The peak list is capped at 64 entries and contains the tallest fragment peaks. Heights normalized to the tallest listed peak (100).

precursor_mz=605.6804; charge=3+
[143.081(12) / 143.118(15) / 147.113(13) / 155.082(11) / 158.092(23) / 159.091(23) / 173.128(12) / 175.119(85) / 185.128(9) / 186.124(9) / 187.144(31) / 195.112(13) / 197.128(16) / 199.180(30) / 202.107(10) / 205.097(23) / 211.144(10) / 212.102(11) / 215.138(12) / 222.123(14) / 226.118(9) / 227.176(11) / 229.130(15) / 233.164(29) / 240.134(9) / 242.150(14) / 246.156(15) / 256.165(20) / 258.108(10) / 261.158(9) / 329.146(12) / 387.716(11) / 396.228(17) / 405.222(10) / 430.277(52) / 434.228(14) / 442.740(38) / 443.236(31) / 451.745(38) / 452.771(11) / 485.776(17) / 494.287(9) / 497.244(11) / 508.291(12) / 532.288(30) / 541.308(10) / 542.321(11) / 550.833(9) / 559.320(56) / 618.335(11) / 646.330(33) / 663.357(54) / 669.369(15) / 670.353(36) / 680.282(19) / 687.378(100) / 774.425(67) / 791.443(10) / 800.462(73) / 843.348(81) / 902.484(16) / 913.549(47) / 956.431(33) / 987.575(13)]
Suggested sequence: FLRDNKQLLQEALAR
Reliability: near certain, 99%
Chemical formula: C80H135N25O23
Error: +1.7 ppm
Bond coverage: 11 of 14
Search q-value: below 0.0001
Source protein: aldehyde dehydrogenase [NAD(P)(+)] (ALDH3B1, A0A9L0R9X0)
Location: 145-159
Organism: Equus caballus
Observed mass: 1814.019 Da
Labelled peaks: 158.092 = y_1-17, 175.119 = y_1, 185.128 = int AL, 199.180 = int LL-28, 227.176 = int LL, 229.130 = y_2-17, 233.164 = a_2, 242.150 = int QL, 246.156 = y_2, 256.165 = int ALA, 258.108 = int QE, 261.158 = b_2, 329.146 = int QEA, 387.716 = b_6^2, 430.277 = y_4, 442.740 = b_7-18^2, 443.236 = b_7-17^2, 451.745 = b_7^2, 508.291 = b_8^2, 532.288 = b_4, 541.308 = y_5-18, 559.320 = y_5, 618.335 = a_5, 646.330 = b_5, 669.369 = y_6-18, 670.353 = y_6-17, 687.378 = y_6, 774.425 = b_6, 800.462 = y_7, 902.484 = b_7, 913.549 = y_8

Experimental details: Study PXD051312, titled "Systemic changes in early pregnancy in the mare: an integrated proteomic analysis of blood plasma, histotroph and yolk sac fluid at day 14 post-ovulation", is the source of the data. Biological source: Equus caballus. The study examines systemic proteome changes in early equine pregnancy by comparing blood plasma from pregnant and non-pregnant Thoroughbred mares at day 14 after ovulation. Plasma results were aligned with proteomes of uterine fluid (histotroph) and conceptus yolk sac fluid from 14-day pregnant mares. Proteins were digested with trypsin. MS2 fragmentation method: HCD.